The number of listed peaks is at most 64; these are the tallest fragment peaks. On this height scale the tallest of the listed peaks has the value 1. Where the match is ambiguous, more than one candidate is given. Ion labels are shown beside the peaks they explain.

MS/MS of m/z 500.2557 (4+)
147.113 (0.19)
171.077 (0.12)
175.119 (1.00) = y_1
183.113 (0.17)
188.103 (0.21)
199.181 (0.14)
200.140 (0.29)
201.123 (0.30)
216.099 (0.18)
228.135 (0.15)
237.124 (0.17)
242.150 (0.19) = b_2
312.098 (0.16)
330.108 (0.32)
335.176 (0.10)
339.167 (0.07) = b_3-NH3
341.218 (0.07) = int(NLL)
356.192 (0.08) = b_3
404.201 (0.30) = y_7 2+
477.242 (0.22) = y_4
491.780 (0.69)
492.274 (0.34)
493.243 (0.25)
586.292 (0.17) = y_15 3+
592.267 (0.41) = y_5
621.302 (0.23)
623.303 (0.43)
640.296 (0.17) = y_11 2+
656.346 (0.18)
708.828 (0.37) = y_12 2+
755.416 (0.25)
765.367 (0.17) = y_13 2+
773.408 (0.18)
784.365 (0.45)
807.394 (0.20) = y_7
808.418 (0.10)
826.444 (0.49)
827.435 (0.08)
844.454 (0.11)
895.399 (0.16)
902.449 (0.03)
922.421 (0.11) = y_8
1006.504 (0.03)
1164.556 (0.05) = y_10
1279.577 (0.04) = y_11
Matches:
- LQNLLHDNKDSKDNTSR | 99%
Calculated monoisotopic mass: 1996.9926 Da; Cleavages seen: 11 of 16; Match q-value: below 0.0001

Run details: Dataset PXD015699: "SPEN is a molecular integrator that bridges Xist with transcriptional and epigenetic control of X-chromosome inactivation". Derived from Mus musculus. Recorded for this sample: material: nuclear extract; extract: GFP-trap immunoprecipitate. Peptides were produced with trypsin as the protease. Which instrument and fragmentation? Q Exactive HF-X and HCD.